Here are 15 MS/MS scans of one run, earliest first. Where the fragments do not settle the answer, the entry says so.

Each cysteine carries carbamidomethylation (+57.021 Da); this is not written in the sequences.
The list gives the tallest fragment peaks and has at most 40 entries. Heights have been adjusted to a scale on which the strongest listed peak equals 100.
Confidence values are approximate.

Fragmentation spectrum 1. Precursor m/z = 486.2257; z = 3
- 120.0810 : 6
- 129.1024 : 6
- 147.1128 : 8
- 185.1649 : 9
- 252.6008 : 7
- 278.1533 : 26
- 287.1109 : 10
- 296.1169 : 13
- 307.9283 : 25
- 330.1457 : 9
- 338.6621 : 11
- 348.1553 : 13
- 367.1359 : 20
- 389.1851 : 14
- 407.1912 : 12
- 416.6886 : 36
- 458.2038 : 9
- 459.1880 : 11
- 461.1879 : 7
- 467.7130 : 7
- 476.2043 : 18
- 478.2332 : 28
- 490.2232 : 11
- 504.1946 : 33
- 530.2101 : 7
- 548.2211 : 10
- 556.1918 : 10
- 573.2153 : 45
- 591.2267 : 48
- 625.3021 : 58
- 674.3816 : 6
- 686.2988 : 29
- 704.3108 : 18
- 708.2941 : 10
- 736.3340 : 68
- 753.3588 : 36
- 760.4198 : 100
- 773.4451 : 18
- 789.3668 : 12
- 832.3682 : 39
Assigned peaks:
147.1128  y1 +K
278.1533  y2 +M
407.1912  y3 +E
478.2332  y4 +A
625.3021  y5 +F
753.3588  y6 +Q
367.1359  b3 +[Carbamyl]-GHE
504.1946  b4 +H
252.6008  b4(2+)
591.2267  b5 +S
296.1169  b5(2+)
704.3108  b6 +I
832.3682  b7 +Q
416.6886  b7(2+)
490.2232  b8(2+) +F
129.1024  y1-18
389.1851  y3-18
736.3340  y6-17
573.2153  b5-18
287.1109  b5-18(2+)
686.2988  b6-18
330.1457  int FAE-18
348.1553  int FAE
120.0810  Imm-F
First choice: [Carbamyl]-GHEHSIQFAEMK (90%)
PTMs: carbamylation on the N-terminus
Bonds covered: 9 of 11
Organism: Homo sapiens
Measured neutral mass: 1455.655 Da

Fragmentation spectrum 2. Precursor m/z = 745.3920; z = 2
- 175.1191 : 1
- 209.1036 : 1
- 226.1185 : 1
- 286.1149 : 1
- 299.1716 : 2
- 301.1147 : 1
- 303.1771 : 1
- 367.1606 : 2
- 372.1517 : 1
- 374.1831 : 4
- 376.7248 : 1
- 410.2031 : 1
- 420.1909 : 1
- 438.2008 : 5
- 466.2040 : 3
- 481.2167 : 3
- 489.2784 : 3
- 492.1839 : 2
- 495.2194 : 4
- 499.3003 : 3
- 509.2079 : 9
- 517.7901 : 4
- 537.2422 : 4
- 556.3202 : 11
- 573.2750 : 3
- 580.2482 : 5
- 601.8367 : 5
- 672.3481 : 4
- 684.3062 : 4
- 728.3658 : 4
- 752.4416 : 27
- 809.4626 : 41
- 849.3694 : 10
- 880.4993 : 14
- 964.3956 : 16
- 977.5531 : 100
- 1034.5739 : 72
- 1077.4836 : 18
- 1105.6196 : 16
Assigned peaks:
175.1191  y1 +R
303.1771  y3 +GA
499.3003  y5 +PV
556.3202  y6 +G
752.4416  y8 +PV
376.7248  y8(2+)
809.4626  y9 +G
880.4993  y10 +A
977.5531  y11 +P
489.2784  y11(2+)
1034.5739  y12 +G
517.7901  y12(2+)
1105.6196  y13 +A
601.8367  y14(2+) +P
367.1606  b4-18
438.2008  b5-18
495.2194  b6-18
226.1185  int GPA
First choice: ETGPAGPAGPVGPVGAR (99%)
PTMs: none
Bonds covered: 11 of 16
Organism: Homo sapiens
Measured neutral mass: 1488.769 Da
Termini: one end was not made by the enzyme

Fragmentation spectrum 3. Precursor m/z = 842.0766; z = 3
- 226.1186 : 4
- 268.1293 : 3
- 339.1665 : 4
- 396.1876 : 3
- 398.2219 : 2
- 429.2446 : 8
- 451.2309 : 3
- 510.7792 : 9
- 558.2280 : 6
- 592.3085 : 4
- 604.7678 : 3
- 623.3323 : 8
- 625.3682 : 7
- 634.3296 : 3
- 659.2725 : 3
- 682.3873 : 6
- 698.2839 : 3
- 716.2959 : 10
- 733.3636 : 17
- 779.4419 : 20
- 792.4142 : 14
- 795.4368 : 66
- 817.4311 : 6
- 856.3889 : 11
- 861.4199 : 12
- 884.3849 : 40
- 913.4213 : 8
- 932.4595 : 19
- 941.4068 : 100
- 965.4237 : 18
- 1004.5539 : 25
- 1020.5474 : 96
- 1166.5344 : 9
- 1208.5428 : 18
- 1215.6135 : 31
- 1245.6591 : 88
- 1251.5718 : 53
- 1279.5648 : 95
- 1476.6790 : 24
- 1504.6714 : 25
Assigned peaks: nothing assigned
First choice: not identified
Measured neutral mass: 2523.208 Da

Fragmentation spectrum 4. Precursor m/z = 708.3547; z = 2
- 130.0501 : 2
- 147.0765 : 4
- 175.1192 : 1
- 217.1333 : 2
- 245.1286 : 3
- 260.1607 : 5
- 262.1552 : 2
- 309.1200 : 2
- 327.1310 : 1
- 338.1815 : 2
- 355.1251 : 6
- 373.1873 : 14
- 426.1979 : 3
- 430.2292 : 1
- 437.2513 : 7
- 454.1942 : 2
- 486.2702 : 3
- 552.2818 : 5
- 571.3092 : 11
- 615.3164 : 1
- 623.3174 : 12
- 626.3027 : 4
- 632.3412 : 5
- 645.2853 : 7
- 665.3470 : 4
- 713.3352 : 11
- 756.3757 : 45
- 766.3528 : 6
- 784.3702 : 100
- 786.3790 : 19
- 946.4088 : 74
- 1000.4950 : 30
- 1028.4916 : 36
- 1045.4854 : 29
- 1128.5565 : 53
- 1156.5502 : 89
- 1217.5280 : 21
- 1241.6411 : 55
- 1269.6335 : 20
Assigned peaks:
147.0765  y1 +Q
260.1607  y2 +L
632.3412  y5 +PFQ
626.3027  b7
713.3352  b8 +S
784.3702  b9 +A
1028.4916  b11 +PF
1156.5502  b12 +Q
1269.6335  b13 +L
130.0501  y1-17
615.3164  y5-17
766.3528  b9-18
756.3757  a9
1000.4950  a11
1128.5565  a12
1241.6411  a13
217.1333  int PF-28
245.1286  int PF
373.1873  int PFQ
486.2702  int PFQL
First choice: SRGPGGNSAPFQLQ (90%)
PTMs: none
Bonds covered: 6 of 13
Organism: Homo sapiens
Measured neutral mass: 1414.695 Da
Termini: one end was not made by the enzyme

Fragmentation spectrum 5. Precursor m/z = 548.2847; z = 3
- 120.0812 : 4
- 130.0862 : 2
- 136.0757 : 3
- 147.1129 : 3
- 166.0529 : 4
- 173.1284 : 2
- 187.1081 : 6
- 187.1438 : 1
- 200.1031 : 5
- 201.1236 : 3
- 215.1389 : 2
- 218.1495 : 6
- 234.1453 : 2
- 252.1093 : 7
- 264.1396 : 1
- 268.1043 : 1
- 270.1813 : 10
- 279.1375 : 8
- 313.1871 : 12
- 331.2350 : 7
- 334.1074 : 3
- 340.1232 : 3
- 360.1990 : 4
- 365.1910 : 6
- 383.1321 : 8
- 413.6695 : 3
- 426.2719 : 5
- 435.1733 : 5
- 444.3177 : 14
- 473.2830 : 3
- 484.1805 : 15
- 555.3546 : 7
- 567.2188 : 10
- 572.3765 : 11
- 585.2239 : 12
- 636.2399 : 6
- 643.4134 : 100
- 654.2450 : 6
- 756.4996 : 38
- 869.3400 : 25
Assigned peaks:
147.1129  y1 +K
218.1495  y2 +A
331.2350  y3 +L
444.3177  y4 +L
572.3765  y5 +Q
643.4134  y6 +A
756.4996  y7 +L
268.1043  b2 +[Carbamyl]-SH
383.1321  b3 +D
484.1805  b4 +T
585.2239  b5 +T
130.0862  y1-17
201.1236  y2-17
555.3546  y5-17
567.2188  b5-18
654.2450  b6-18
869.3400  b8-18
435.1733  b8-18(2+)
187.1438  int TL-28
200.1031  int AQ
215.1389  int TL
313.1871  int LAQ
426.2719  int LAQL
First choice: [Carbamyl]-SHDTTSNTLAQLLAK (90%)
PTMs: carbamylation on the N-terminus
Bonds covered: 11 of 14
Organism: Homo sapiens
Measured neutral mass: 1641.832 Da

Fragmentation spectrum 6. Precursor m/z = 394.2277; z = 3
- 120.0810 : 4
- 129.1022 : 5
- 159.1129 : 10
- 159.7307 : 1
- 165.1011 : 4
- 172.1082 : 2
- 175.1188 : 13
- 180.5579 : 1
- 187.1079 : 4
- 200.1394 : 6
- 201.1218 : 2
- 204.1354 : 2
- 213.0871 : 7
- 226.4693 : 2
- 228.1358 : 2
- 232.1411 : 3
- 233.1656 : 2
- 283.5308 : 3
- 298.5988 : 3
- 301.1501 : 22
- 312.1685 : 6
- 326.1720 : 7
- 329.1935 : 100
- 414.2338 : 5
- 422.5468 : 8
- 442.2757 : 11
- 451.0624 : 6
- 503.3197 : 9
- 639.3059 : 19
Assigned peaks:
175.1188  y1 +R
232.1411  y2 +G
329.1935  y3 +P
165.1011  y3(2+)
442.2757  y4 +L
187.1079  b2 +SV
301.1501  b3 +N
414.2338  b4 +I
312.1685  y3-17
159.1129  a2
200.1394  int NI-28
213.0871  int PD
228.1358  int NI
326.1720  int IPD
First choice: SVNIPDLLPGR (99%)
PTMs: none
Bonds covered: 7 of 10
Organism: Homo sapiens
Measured neutral mass: 1179.661 Da
Termini: one end was not made by the enzyme

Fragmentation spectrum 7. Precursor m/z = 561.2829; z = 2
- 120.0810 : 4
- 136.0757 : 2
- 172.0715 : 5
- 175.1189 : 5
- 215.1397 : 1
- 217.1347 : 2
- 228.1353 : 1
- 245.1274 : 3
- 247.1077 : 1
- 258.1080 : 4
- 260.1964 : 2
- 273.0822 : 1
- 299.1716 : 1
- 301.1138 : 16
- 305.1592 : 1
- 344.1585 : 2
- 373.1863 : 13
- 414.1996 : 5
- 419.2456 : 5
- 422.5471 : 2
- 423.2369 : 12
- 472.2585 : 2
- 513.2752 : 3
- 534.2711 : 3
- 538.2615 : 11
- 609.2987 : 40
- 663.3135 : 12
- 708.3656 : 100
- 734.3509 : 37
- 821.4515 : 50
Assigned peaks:
175.1189  y1 +R
423.2369  y3 +TF
538.2615  y4 +D
609.2987  y5 +A
708.3656  y6 +V
821.4515  y7 +I
172.0715  b2 +[Carbamyl]-GA
301.1138  b3 +E
414.1996  b4 +I
120.0810  Imm-F
First choice: [Carbamyl]-GAEIVADTFR (85%); something unlisted (15%)
PTMs: carbamylation on the N-terminus
Bonds covered: 7 of 9
Organism: Homo sapiens
Measured neutral mass: 1120.551 Da

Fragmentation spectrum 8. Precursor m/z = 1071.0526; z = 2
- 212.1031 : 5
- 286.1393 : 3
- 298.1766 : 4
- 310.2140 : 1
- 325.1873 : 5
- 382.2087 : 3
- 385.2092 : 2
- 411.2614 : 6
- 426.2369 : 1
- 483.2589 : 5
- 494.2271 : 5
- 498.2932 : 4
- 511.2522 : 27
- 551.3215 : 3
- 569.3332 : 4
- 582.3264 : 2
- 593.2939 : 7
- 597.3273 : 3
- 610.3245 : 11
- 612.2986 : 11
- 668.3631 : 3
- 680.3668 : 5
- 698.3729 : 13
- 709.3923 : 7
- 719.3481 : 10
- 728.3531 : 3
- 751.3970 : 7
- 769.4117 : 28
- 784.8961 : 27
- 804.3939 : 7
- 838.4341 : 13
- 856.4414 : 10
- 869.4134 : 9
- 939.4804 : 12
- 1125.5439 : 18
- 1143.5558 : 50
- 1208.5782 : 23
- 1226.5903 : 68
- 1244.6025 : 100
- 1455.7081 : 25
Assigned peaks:
298.1766  b3 +TPV
411.2614  b4 +L
498.2932  b5 +S
569.3332  b6 +A
698.3729  b7 +E
769.4117  b8 +A
856.4414  b9 +S
1143.5558  b12 +TGE
1244.6025  b13 +T
1455.7081  b15 +PN
551.3215  b6-18
680.3668  b7-18
751.3970  b8-18
838.4341  b9-18
939.4804  b10-18
1125.5439  b12-18
1226.5903  b13-18
212.1031  int PN
286.1393  int GEV
310.2140  int PVL
325.1873  int PNL
382.2087  int PNLG
385.2092  int GEVV
426.2369  int TPNL
511.2522  int PNLGE
597.3273  int PVLSAE
610.3245  int PNLGEV
First choice: TPVLSAEASTGETPNLGEVVVA (90%)
PTMs: none
Bonds covered: 10 of 21
Organism: Homo sapiens
Measured neutral mass: 2140.091 Da
Termini: one end was not made by the enzyme

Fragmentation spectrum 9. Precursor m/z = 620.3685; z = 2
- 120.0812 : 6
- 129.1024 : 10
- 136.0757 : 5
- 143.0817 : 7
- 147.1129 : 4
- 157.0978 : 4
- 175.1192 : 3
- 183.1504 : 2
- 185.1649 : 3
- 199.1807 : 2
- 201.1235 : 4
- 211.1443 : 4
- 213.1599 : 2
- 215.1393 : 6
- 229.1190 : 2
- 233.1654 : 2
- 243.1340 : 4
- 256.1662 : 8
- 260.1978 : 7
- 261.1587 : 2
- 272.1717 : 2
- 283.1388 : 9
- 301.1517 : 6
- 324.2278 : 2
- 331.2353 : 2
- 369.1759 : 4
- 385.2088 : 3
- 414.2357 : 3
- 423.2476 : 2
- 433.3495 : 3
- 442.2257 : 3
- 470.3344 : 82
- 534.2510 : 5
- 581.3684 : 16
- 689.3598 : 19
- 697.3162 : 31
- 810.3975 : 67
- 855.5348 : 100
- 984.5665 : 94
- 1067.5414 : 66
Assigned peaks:
147.1129  y1 +K
260.1978  y2 +I
470.3344  y4 +PI
855.5348  y8
984.5665  y9 +E
143.0817  b1 +[Carbamyl]-V
256.1662  b2 +I
385.2088  b3 +E
442.2257  b4 +G
129.1024  y1-18
581.3684  y5-17
414.2357  a4
183.1504  int PI-28
201.1235  int SL
211.1443  int PI
215.1393  int IE-28
243.1340  int IE
324.2278  int PII
First choice: [Carbamyl]-VIEGSLQPIIK (90%)
PTMs: carbamylation on the N-terminus
Bonds covered: 7 of 10
Organism: Homo sapiens
Measured neutral mass: 1238.722 Da

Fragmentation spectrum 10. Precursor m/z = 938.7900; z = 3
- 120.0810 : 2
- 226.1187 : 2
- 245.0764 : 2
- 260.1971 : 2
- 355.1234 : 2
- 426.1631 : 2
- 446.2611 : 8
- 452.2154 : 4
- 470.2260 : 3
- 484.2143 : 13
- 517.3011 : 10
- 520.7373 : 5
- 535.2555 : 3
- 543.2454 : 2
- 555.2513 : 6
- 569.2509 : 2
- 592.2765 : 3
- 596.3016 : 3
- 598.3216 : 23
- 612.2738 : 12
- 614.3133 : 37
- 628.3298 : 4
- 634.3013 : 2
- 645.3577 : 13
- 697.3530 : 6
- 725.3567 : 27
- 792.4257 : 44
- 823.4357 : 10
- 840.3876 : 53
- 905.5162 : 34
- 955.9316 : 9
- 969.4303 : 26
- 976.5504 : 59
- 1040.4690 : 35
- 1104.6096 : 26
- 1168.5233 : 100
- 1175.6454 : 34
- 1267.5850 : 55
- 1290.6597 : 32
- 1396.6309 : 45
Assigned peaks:
260.1971  y2 +LK
446.2611  y4 +GE
517.3011  y5 +A
645.3577  y6 +Q
792.4257  y7 +F
905.5162  y8 +L
976.5504  y9 +A
1104.6096  y10 +Q
1175.6454  y11 +A
1290.6597  y12 +D
484.2143  b4
555.2513  b5 +A
612.2738  b6 +G
725.3567  b7 +I
840.3876  b8 +D
969.4303  b9 +E
1040.4690  b10 +A
520.7373  b10(2+)
1168.5233  b11 +Q
1267.5850  b12 +V
634.3013  b12(2+)
1396.6309  b13 +E
628.3298  y6-17
245.0764  int DE
120.0810  Imm-F
First choice: RDPDAGIDEAQVEQDAQALFQAGELK (99%)
PTMs: none
Bonds covered: 20 of 25
Organism: Homo sapiens
Measured neutral mass: 2813.348 Da
Termini: one end was not made by the enzyme

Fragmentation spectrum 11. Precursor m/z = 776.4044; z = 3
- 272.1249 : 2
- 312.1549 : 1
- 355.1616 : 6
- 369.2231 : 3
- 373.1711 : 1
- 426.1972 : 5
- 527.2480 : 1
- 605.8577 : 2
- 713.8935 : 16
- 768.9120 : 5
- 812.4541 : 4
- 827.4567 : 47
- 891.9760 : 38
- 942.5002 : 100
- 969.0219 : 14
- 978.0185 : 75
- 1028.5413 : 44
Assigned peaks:
369.2231  y3 +PPR
812.4541  y6 +TWR
605.8577  y10(2+)
713.8935  y12(2+) +SE
827.4567  y14(2+) +VQ
891.9760  y15(2+) +E
942.5002  y16(2+) +T
978.0185  y17(2+) +A
272.1249  b2 +[Carbamyl]-DL
373.1711  b3 +T
768.9120  y13-18(2+)
969.0219  y17-18(2+)
355.1616  b3-18
426.1972  b4-18
527.2480  b5-18
First choice: [Carbamyl]-DLTATEVQSETALLTWRPPR (80%); something unlisted (20%)
Measured neutral mass: 2326.191 Da

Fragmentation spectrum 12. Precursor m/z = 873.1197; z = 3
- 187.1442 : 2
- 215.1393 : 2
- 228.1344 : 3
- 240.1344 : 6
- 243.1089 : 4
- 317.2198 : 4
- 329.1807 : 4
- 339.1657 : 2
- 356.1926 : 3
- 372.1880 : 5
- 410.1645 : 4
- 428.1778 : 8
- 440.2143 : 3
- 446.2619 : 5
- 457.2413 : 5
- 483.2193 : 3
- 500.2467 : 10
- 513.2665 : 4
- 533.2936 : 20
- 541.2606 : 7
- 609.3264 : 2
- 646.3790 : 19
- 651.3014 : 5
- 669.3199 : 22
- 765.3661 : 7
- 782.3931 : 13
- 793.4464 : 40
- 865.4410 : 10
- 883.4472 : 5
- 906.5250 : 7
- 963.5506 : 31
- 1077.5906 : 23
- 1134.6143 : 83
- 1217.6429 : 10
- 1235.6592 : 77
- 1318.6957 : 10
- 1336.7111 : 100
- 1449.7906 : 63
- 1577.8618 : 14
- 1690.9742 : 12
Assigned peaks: nothing assigned
First choice: no reliable match
Measured neutral mass: 2616.337 Da

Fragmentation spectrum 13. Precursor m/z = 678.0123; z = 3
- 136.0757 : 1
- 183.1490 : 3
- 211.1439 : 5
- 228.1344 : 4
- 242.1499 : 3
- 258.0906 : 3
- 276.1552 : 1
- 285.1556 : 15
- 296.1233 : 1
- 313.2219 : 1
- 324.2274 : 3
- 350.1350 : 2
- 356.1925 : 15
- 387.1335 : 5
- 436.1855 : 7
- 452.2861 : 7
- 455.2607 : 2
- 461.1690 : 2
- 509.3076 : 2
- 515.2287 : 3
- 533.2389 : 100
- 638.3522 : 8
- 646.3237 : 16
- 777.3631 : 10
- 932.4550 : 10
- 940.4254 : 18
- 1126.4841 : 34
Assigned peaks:
276.1552  y2 +EK
436.1855  y3 +C
533.2389  y4 +P
646.3237  y5 +I
777.3631  y6 +M
940.4254  y7 +Y
1126.4841  y9 +GE
228.1344  b2 +[Carbamyl]-AI
285.1556  b3 +G
356.1925  b4 +A
455.2607  b5 +V
515.2287  y4-18
183.1490  int PL-28
211.1439  int PL
242.1499  int IQ
258.0906  int PC
324.2274  int PLI
350.1350  int GEY
387.1335  int PCE
452.2861  int PLIQ
509.3076  int PLIQG
638.3522  int PLIQGE
136.0757  Imm-Y
First choice: [Carbamyl]-AIGAVPLIQGEYMIPCEK (90%)
PTMs: carbamylation on the N-terminus
Bonds covered: 11 of 17
Organism: Homo sapiens
Measured neutral mass: 2031.015 Da

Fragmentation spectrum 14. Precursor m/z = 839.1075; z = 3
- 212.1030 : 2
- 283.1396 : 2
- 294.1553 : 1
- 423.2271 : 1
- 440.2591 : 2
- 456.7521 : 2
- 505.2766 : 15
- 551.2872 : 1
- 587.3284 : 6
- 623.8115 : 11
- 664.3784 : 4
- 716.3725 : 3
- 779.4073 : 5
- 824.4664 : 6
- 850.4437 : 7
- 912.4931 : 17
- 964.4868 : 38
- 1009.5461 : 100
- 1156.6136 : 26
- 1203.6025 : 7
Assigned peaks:
440.2591  y4
587.3284  y5 +F
716.3725  y6 +E
912.4931  y8 +PV
456.7521  y8(2+)
1009.5461  y9 +P
505.2766  y9(2+)
1156.6136  y10 +F
294.1553  b2 +[Carbamyl]-LH
551.2872  b5 +LSG
664.3784  b6 +I
779.4073  b7 +D
850.4437  b8 +A
964.4868  b9 +N
623.8115  b12(2+) +PNA
212.1030  int NP
283.1396  int ANP
First choice: [Carbamyl]-LHLSGIDANPNALFPPVEFPAPR (85%); something unlisted (15%)
PTMs: carbamylation on the N-terminus
Bonds covered: 13 of 22
Organism: Homo sapiens
Measured neutral mass: 2514.301 Da

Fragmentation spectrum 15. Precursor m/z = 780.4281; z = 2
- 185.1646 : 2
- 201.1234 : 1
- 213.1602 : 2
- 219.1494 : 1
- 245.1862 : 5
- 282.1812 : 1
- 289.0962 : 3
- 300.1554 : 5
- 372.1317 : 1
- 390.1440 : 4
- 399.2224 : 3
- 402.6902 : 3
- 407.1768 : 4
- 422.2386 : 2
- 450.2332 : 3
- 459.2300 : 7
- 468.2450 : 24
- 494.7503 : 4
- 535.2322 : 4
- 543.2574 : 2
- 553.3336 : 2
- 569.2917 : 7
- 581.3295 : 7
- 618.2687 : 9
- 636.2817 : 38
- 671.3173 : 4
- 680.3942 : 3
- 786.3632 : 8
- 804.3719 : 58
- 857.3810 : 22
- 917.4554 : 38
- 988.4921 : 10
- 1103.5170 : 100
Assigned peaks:
245.1862  y2 +IL
407.1768  b3 +FVC
535.2322  b4 +Q
636.2817  b5 +T
804.3719  b7 +PA
917.4554  b8 +I
988.4921  b9 +A
1103.5170  b10 +D
618.2687  b5-18
786.3632  b7-18
219.1494  a2
185.1646  int IV-28
213.1602  int IV
282.1812  int PAI
289.0962  int CQ
300.1554  int IAD
372.1317  int CQT-18
390.1440  int CQT
399.2224  int ADIV
468.2450  int PAIAD
581.3295  int PAIADI
First choice: FVCQTPAIADIVIL (99%)
PTMs: only the fixed ones
Bonds covered: 8 of 13
Organism: Homo sapiens
Measured neutral mass: 1558.842 Da
Termini: one end was not made by the enzyme

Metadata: The sample derives from Homo sapiens. Decellularized tissue sections; ECM enriched, solubilized in 8 M urea, reduced, alkylated, Lys-C and trypsin digested; label-free nanoUPLC-MS/MS (Orbitrap), Mascot search. The sample: clinical group: ovarian cancer metastasis; extract: ECM enrichment, urea solubilization, trypsin digest. Proteins were cut into peptides with trypsin. Measured on Q Exactive.